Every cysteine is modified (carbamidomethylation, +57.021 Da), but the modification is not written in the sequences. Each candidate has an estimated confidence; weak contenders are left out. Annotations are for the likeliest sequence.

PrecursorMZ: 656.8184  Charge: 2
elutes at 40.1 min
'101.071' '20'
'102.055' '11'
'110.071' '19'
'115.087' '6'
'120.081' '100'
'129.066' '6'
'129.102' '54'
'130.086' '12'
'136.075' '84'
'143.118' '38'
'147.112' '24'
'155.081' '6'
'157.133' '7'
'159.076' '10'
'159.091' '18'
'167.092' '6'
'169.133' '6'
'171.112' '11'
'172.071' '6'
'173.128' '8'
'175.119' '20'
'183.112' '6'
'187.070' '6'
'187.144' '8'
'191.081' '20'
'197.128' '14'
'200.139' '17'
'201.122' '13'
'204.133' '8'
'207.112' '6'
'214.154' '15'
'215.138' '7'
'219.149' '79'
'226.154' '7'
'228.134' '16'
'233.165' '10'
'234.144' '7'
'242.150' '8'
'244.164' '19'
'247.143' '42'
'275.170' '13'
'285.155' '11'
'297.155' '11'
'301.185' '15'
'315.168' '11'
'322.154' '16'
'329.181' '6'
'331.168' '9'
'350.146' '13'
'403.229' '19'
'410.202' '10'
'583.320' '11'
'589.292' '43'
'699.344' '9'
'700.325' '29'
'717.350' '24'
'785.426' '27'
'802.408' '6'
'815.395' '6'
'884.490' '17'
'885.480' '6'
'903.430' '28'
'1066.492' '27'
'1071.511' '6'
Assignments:
- y1, 147.11
- y3, 275.17
- y5, 403.23
- y7, 589.29
- y8, 717.35
- y9, 903.43
- y10, 1066.49
- b2, 247.14
- b3, 410.20
- y1-H2O, 129.10
- y1-NH3, 130.09
- y2-H2O, 200.14
- y2-NH3, 201.12
- y4-NH3, 329.18
- y8-H2O, 699.34
- y8-NH3, 700.33
- a2, 219.15
- int GA, 129.07
- int GE-CO, 159.08
- int GE, 187.07
- int YW-CO, 322.15
- int YW, 350.15
- Imm-Q, 101.07
- Imm-E, 102.06
- Imm-F, 120.08
- Imm-Y, 136.08
- Imm-W, 159.09
Candidate sequences: {"FVYWQGEGAGAK": "near certain"}
PTMs: none
Formula: C62H85N15O17
Calculated mass: 1311.6248 Da
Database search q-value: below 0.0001
Taxon: Phaeodactylum tricornutum

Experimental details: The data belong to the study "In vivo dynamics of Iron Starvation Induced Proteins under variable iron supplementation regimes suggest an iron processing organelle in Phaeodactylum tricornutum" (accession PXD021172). Organism: Phaeodactylum tricornutum. The study follows the in vivo localisation of fluorescently tagged iron starvation induced proteins in the diatom Phaeodactylum tricornutum under different iron sources and iron status. A global proteomic analysis compared iron-deficient cells with iron-deficient cells exposed to the siderophore-analogue gallium-desferrichrome (Ga(III)-DFCH) to identify cellular responses to siderophores. Sample conditions: material: cells. Proteolysis: trypsin. The data come from Q Exactive Plus.